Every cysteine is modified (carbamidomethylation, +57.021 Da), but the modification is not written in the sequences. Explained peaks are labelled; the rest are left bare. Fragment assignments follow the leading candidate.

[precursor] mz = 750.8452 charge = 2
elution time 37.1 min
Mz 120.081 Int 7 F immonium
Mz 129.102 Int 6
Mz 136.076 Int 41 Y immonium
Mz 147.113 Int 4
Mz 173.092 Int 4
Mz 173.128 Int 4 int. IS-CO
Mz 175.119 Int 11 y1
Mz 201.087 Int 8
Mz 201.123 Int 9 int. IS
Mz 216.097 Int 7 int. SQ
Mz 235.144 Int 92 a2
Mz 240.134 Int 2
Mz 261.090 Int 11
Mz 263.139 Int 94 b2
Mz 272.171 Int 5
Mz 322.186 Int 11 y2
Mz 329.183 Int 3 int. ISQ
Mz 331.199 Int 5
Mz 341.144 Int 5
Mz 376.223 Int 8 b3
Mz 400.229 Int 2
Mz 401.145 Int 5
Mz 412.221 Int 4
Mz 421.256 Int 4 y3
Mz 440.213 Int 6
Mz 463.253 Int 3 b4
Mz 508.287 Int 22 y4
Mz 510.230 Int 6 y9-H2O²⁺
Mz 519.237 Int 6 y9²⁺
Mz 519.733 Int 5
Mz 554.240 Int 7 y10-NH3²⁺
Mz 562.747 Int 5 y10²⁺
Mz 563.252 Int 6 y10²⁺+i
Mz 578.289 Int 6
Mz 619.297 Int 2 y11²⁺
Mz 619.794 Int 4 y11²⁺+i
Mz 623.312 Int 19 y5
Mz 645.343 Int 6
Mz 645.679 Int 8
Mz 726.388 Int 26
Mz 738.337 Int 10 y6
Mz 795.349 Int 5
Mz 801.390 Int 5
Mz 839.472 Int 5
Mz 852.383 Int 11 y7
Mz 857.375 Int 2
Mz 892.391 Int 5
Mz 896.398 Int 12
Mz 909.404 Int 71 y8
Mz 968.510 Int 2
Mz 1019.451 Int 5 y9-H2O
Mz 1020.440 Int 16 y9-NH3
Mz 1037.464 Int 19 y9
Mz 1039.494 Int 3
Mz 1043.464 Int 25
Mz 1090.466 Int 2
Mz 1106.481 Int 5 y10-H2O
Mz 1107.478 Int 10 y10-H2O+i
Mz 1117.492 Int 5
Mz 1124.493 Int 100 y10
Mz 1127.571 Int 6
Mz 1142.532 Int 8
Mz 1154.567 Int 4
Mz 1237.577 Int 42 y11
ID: YVISQGNDDSVFR via the M+1 peak [strong, 90%]
Modified residues: none
Molecular formula: C65H98N18O23
Calculated monoisotopic mass: 1498.7052 Da
Share of listed intensity explained: 76%
Backbone bonds with an ion: 11 of 12
Protein: Fibrillin-2 (FBN2, P35556)
Residues: 2834-2846
Neutral mass: 1499.676 Da (M+1 peak)
Residues whose order the peaks leave open: Y1-V2

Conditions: Organism: Homo sapiens. Proteolysis was carried out with trypsin. Fragmentation technique: HCD.